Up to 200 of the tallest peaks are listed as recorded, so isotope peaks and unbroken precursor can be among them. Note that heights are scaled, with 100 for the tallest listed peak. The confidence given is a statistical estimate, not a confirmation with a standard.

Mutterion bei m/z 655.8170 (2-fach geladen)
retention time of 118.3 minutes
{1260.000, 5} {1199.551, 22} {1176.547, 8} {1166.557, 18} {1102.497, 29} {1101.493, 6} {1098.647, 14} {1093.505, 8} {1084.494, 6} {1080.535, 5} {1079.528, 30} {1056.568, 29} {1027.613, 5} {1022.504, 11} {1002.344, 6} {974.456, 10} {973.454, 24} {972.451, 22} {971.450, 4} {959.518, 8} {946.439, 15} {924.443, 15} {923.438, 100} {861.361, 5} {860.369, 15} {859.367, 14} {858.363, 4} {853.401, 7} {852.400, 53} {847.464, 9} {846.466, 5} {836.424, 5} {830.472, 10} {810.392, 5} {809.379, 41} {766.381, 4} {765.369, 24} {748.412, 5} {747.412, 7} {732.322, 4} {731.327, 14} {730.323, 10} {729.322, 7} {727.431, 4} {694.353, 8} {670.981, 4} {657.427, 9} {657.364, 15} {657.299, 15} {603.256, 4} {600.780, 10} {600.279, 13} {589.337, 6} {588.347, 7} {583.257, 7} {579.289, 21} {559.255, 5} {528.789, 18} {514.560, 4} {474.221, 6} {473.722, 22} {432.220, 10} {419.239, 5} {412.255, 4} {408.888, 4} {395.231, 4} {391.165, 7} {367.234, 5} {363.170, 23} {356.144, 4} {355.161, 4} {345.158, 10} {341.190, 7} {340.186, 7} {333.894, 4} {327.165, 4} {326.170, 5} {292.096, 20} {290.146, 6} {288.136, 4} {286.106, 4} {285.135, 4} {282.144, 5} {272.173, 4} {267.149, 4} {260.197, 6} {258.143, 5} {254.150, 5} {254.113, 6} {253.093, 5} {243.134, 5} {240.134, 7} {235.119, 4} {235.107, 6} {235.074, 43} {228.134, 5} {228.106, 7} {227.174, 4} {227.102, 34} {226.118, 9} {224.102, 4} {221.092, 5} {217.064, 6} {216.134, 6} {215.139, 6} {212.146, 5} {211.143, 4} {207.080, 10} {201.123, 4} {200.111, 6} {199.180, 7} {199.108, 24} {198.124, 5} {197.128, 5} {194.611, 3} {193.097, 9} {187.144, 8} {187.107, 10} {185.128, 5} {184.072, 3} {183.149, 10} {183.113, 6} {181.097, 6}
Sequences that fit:
  IPELEFYEDR, probability 90%
Modifications: none
Chemical formula: C60H87N13O20
Share of listed intensity explained: 3%
Cleavages seen: 5 of 9
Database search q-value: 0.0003
From protein: Ribosome-binding factor A (rbfA, Q8KFT0)
Location: 87-96
Precursor neutral mass: 1309.619 Da
Order taken from the database: I1-P2, F6-E8, D9-R10
Fragment ions:
a2+ 183.149
b2+ 211.143
y2+ 290.146
b3+ 340.186
y5+ 729.322
y6+ 858.363
y7+ 971.450

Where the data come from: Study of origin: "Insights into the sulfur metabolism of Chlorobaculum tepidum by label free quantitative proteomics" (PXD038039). Taxon: Chlorobaculum tepidum TLS. Conditions of this sample: material: whole cell lysate; time: 40 hours post incubation. The digestion used trypsin. For these spectra the fragmentation method was HCD.